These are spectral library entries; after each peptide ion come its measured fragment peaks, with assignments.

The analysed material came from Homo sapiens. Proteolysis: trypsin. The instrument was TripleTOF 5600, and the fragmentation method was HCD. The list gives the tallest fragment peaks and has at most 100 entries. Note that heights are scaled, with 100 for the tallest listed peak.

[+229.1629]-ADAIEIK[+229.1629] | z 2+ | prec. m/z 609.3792
110.072  13.4
120.081  2.1
136.076  4.5
155.126  3.9
156.123  4.6
157.134  1.9 <internal AI-CO>
158.093  1.9
173.150  12.6
175.120  5.0
175.157  1.4
176.160  1.7
178.331  5.8
185.129  1.5 <internal AI>
186.153  13.0
188.160  3.9
215.139  1.9 <internal IE-CO>
221.160  3.9
222.158  3.0
229.168  2.9
230.171  100.0 <cleaved tag>
243.135  1.3 <internal IE>
248.181  16.8
261.119  2.1
262.117  1.9
269.172  4.6
273.213  12.9 <a1>
277.686  4.4
300.156  2.3 <internal DAI>
301.208  16.4 <b1>
301.245  1.4
304.162  3.6
308.667  1.8
313.246  1.3
315.260  2.0
318.234  2.0
329.240  1.8
330.271  1.6
331.256  1.4
332.156  2.0
333.220  1.6
334.246  2.1
335.242  2.2
343.255  2.0
344.251  7.8
346.209  2.1
354.722  2.4
367.230  1.8
368.737  1.9
372.284  1.9
376.277  35.2 <y1>
381.729  1.7
386.263  1.7
390.239  1.6
400.277  7.3
415.233  1.9
416.235  58.7 <b2>
429.199  2.0 <internal DAIE>
433.299  6.5
445.275  1.8
459.278  8.5 <y6^2+>
460.262  1.6
472.297  1.7
473.328  3.4
474.332  3.7
486.278  1.8
487.273  37.8 <b3>
489.360  17.4 <y2>
505.321  4.1
509.344  1.4
529.316  2.4
530.319  3.4
531.324  3.6
537.334  4.0
548.323  2.4
554.362  7.6
572.361  10.8 <a4>
599.371  1.8
600.359  23.5 <b4>
616.331  1.8
618.402  13.3 <y3>
619.369  3.2
620.350  2.8
629.389  1.8
630.398  2.1
685.410  1.4
701.404  8.0 <a5>
729.398  35.2 <b5>
731.486  4.3 <y4>
733.430  1.4
802.522  10.0 <y5>
814.482  1.9 <a6>
834.469  1.3
842.479  6.3 <b6>
860.496  1.9
917.549  3.9 <y6>
988.580  3.0
1044.616  1.5
1045.605  3.1
1062.630  15.4
1063.630  17.2
Match probability: 0.99

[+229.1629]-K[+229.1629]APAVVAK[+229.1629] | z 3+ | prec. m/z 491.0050
110.071  31.8
112.087  4.0
115.086  5.9
116.070  3.0
120.081  6.7
136.075  13.9
143.081  3.4
150.621  11.8
158.092  8.3
169.097  3.9
171.076  4.4
173.149  9.5
175.119  30.3
175.156  4.5
176.160  5.5
178.331  20.3
186.153  9.0
188.161  4.7
221.160  4.7
222.156  4.1
230.170  100.0 <cleaved tag>
230.196  5.1
244.149  3.2
248.181  77.5
268.166  3.6 <internal PAV>
274.188  6.3
280.221  13.0
287.193  6.7
294.218  11.3 <b1^2+>
301.209  3.5
315.740  17.8
329.737  17.5 <b2^2+>
331.219  7.6
343.254  3.7
358.230  6.8
362.208  5.2
376.277  52.3 <y1>
383.242  3.2
383.444  6.8
390.202  5.7
396.203  3.1
399.785  21.7
402.985  11.7
406.266  3.7
408.253  5.1
408.453  4.1
413.280  3.6
413.783  29.9 <b4^2+>
415.249  4.4
420.997  15.2
432.314  8.1
434.259  5.5
442.279  3.3
447.316  30.2 <y2>
449.320  20.5
462.827  3.8
463.256  7.1
463.319  19.1 <b5^2+>
474.292  4.2
475.350  4.1
477.323  5.3
478.331  5.3
478.552  6.1
498.852  4.2
501.325  5.0
503.360  4.1
504.347  7.4 <b6-NH3^2+>
507.322  3.1
512.855  7.4 <b6^2+>
529.322  7.7
531.304  7.5
546.385  19.6 <y3>
555.343  3.6
587.433  7.9 <b1>
588.327  3.3
596.285  4.2
606.370  5.2
607.371  5.6
621.338  4.9
636.357  5.8
645.449  6.1 <y4>
657.379  6.9
657.889  3.4
658.452  34.2
720.411  4.4
735.432  3.5
752.401  3.6
770.526  3.6
798.559  3.7
813.546  11.9 <y6>
823.449  11.2
824.456  11.8
826.560  4.5 <b4>
884.585  7.5 <y7>
897.646  3.8
925.629  8.1 <b5>
1024.692  4.7 <b6>
1118.652  3.1
1160.762  8.3
1162.775  6.8
Match probability: 0.99

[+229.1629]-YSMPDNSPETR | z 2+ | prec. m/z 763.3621
110.071  3.6
112.087  3.2 <R-NH3 immonium>
115.086  5.8
116.070  3.1
136.076  5.8 <Y immonium>
141.102  4.5
143.082  7.2
144.077  4.2
155.081  10.8
158.093  8.1 <y1-NH3>
159.092  3.3
169.096  3.9
169.133  4.5
171.076  14.6
173.148  3.2
175.119  34.3 <y1>
175.156  6.9
178.321  9.1
178.340  43.5
185.091  4.7 <internal SP>
188.159  13.1
199.108  6.5 <internal PE-CO>
213.087  6.8 <internal PD>
216.134  3.7
227.103  10.9 <internal PE>
230.170  100.0 <cleaved tag>
248.181  13.8
259.141  11.0 <y2-NH3>
268.131  9.0
276.167  29.2 <y2>
299.134  4.7 <internal NSP>
301.201  4.4
301.243  6.0
302.251  3.9
327.131  6.3 <internal PDN>
328.152  9.4 <internal PET>
343.510  3.8
365.239  13.6 <a1>
376.276  7.2
386.167  5.0
386.263  5.3
393.234  22.6 <b1>
396.151  4.1
414.165  5.4 <internal PDNS>
433.298  12.5
452.272  6.5 <a2>
462.252  4.1 <b2-H2O>
467.234  5.4
480.266  28.2 <b2>
485.235  12.7 <y4-NH3>
502.261  11.0 <y4>
504.334  4.7
572.269  4.5 <y5-NH3>
583.313  13.6 <a3>
589.286  4.9 <y5>
601.386  7.1
611.307  23.5 <b3>
626.283  4.2
658.409  10.8
669.377  8.8
686.309  8.1 <y6-NH3>
703.340  28.9 <y6>
704.358  4.4
771.456  11.3
823.391  18.4 <b5>
898.394  5.4 <y8-NH3>
915.424  9.1 <y8>
937.430  6.0 <b6>
996.480  5.3
1024.503  7.3
1133.496  4.9 <y10>
1368.588  14.2
Match probability: 0.99

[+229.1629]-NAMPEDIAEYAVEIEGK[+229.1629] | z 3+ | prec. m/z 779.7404
110.071  11.0
120.081  18.9
136.076  40.1 <Y immonium>
143.118  3.3
155.081  2.9
159.091  4.8
167.081  4.9
173.150  3.4
175.119  10.9
176.160  2.2
178.327  25.1
178.346  13.7
181.097  2.1
183.113  2.6
183.148  3.0
186.154  3.4
188.159  3.6
197.129  3.2
199.108  3.7 <internal PE-CO>
201.087  11.3 <internal AE>
201.123  7.6 <internal DI-CO>
207.112  2.9 <internal YA-CO>
213.087  7.4
215.139  5.7 <internal EI-CO>
227.102  5.5 <internal PE>
229.119  5.2 <internal DI>
229.166  2.9
230.170  66.3 <cleaved tag>
235.107  5.3 <internal YA>
243.133  2.1 <internal EI>
248.181  14.8
265.118  3.4 <internal EY-CO>
277.119  3.9
293.114  4.9 <internal EY>
300.158  2.2 <internal DIA>
315.261  5.8
331.256  2.3
342.130  31.8 <internal PED>
343.211  2.2
343.255  6.6
344.214  5.5 <b1>
359.210  3.1
364.151  3.9 <internal AEY>
376.276  27.1 <y1>
387.255  4.2 <a2>
415.251  22.2 <b2>
433.298  44.4 <y2>
441.191  3.0
444.211  11.4
456.343  2.1
461.202  2.9
500.753  13.0
501.327  2.8
505.327  3.8
513.360  2.2
518.296  4.0 <a3>
522.279  6.8
529.322  3.2
536.273  5.8
544.330  3.7 <y3-H2O>
546.292  72.9 <b3>
546.386  2.5
548.281  6.7
562.341  28.3 <y3>
571.366  3.3
593.350  2.6
606.363  3.4
616.357  2.4
621.346  15.1
642.420  2.5
675.424  22.2 <y4>
703.420  13.4
734.429  19.4
744.392  2.7 <a5>
748.436  5.4
757.449  2.8
772.393  8.4 <b5>
773.385  3.1
786.450  4.2 <y5-H2O>
801.394  3.1
804.466  15.8 <y5>
804.935  2.5
832.466  3.4
852.452  3.7
870.383  2.5 <b6-NH3>
887.413  100.0 <b6>
900.501  4.2
903.531  7.8 <y6>
918.516  2.7
921.443  2.1
931.531  2.4
974.569  2.8 <y7>
982.509  2.3
989.555  2.2
1000.498  18.2 <b7>
1071.540  8.4 <b8>
1120.547  2.5
1172.580  2.5 <a9>
1195.628  2.5
1200.574  18.7 <b9>
Match probability: 0.99

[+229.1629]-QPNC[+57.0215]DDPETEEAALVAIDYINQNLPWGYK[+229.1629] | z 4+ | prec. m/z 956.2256
106.598  2.6
110.071  6.9
120.081  5.4
125.071  4.2
136.076  13.5 <Y immonium>
157.134  3.3 <internal AL-CO>
159.092  5.1 <W immonium>
175.119  4.1
178.327  12.0
178.347  5.5
183.113  2.4
185.092  2.4 <internal DP-CO>
185.129  3.7 <internal AL>
185.165  2.3 <internal LV-CO>
188.159  3.3
199.108  4.2 <internal PE-CO>
201.087  2.2 <internal EA>
203.103  2.8 <internal ET-CO>
212.102  2.4 <internal PN>
213.087  5.4 <internal DP>
213.160  2.6 <internal LV>
226.082  5.0
227.103  11.7 <internal PE>
228.134  3.5 <internal IN>
229.117  3.0 <internal ID>
230.170  33.5 <cleaved tag>
231.098  8.4 <internal ET>
241.082  3.5 <internal EE-H2O>
243.109  8.5 <internal NQ>
248.181  7.1
249.159  2.5
251.103  5.8 <internal DY-CO>
256.144  5.9 <internal PW-CO>
259.093  4.8 <internal EE>
279.098  5.8 <internal DY>
284.138  4.2 <internal PW>
284.197  3.0 <internal ALV>
300.156  8.7 <internal AID>
310.140  22.6 <internal PET-H2O>
312.122  2.8
328.151  6.9 <internal PET>
330.235  6.7 <a1>
340.124  2.2
341.162  3.2 <internal PWG>
342.130  4.6 <internal DPE>
356.194  3.2 <internal INQ>
357.151  5.8 <internal NQN>
358.229  34.8 <b1>
360.141  5.7 <internal ETE>
376.277  30.4 <y1>
392.182  5.6 <internal IDY>
399.226  2.5 <internal VAID>
413.169  2.3
435.220  3.3
439.182  3.3
440.250  3.5 <y5^2+>
453.210  2.6
457.195  4.0 <internal PETE>
463.218  2.8 <internal AIDY>
470.236  3.9 <internal INQN>
528.737  4.0
539.340  12.0 <y2>
568.227  2.7
569.326  7.7 <b3>
586.238  5.8 <internal PETEE>
593.255  3.1
596.361  40.4 <y3>
602.190  6.5 <internal PNC[+57.0215]DD>
625.774  3.0
634.774  5.6
643.783  4.3
657.412  3.3
659.381  2.8
699.297  6.8
700.410  4.7
713.477  2.3
729.358  5.5 <b4>
740.446  2.6
758.461  11.1
763.818  3.4
772.808  2.4
782.440  16.7 <y4>
813.493  6.4
839.517  3.5
844.382  14.8 <b5>
857.529  7.0
879.492  55.4 <y5>
941.394  3.0 <b6-H2O>
942.394  4.0
958.409  3.9
959.178  2.2
959.409  100.0 <b6>
967.569  2.3
992.575  4.4 <y6>
1157.506  3.1 <a8>
1185.503  22.0 <b8>
1268.533  4.9 <b9-H2O>
1286.553  6.1 <b9>
1287.574  3.0
1415.606  2.4 <b10>
Match probability: 0.99